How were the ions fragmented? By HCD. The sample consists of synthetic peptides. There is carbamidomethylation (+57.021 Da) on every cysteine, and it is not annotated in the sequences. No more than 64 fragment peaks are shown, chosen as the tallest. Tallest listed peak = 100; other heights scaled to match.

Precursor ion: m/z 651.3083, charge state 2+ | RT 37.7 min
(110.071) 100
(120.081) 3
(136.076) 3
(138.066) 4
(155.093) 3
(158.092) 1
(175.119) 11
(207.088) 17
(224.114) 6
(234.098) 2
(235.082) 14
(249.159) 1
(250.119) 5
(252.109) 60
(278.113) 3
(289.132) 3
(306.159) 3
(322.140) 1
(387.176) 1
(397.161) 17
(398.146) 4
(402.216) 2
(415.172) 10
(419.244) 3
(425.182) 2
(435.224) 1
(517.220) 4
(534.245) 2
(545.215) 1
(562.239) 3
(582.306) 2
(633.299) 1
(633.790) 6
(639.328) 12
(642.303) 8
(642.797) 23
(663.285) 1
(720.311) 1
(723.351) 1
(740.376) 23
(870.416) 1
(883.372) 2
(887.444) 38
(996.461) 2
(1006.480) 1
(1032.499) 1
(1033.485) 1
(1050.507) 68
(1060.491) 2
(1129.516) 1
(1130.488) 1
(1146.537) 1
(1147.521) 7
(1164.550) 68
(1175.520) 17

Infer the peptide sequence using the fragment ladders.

With m/z 651.3083 and charge 2+, the precursor has a neutral mass of 1300.602 Da.

y ions: C-terminus first, starting mass water plus a proton (19.018):
y1 175.119: +156.101 = R
y2 306.159: +131.040 = M
y3 419.244: +113.085 = L/I
y4 582.306: +163.062 = Y
y5 639.328: +57.022 = G
y6 740.376: +101.048 = T
y7 887.444: +147.068 = F
y8 1050.507: +163.063 = Y
y9 1164.550: +114.043 = N
The gap from the last y ion to the whole peptide (MH+) is 137.06, which corresponds to H

The b ions, taken from the N-terminus, build up from a proton (1.007):
b2 252.109: +251.102 = maybe H + N; order not shown
b3 415.172: +163.063 = Y
b4 562.239: +147.067 = F
b5 663.285: +101.046 = T
b6 720.311: +57.026 = G
b7 883.372: +163.061 = Y
b8 996.461: +113.089 = L/I
Beyond the last b ion, up to the whole peptide (MH+, less water): 287.14 = maybe M + R, or T + W; order not shown

The sequence assigned to this spectrum is HNYFTGYLMR, and its computed mass is 1300.602 Da. These steps cannot tell L from I.

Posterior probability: 0.99
Labelled peaks:
mz,ion
110.071,Imm-H
1050.507,y8
1164.550,y9
252.109,b2
887.444,y7
740.376,y6
642.797,prec-NH3²⁺
397.161,b3-H2O
235.082,b2-NH3
639.328,y5
175.119,y1
415.172,b3
642.303,prec-H2O²⁺
1147.521,y9-NH3
224.114,a2
250.119,internal-NY-CO
398.146,b3-NH3
136.076,Imm-Y
278.113,internal-NY
289.132,y2-NH3
419.244,y3
306.159,y2
120.081,Imm-F
562.239,b4
582.306,y4
234.098,b2-H2O
402.216,y3-NH3
883.372,b7
425.182,internal-NYF
996.461,b8
534.245,a4
1146.537,y9-H2O
720.311,b6
1032.499,y8-H2O
322.140,internal-TGY
158.092,y1-NH3
435.224,y7-H2O²⁺
1033.485,y8-NH3
545.215,b4-NH3
387.176,a3
663.285,b5
723.351,y6-NH3
870.416,y7-NH3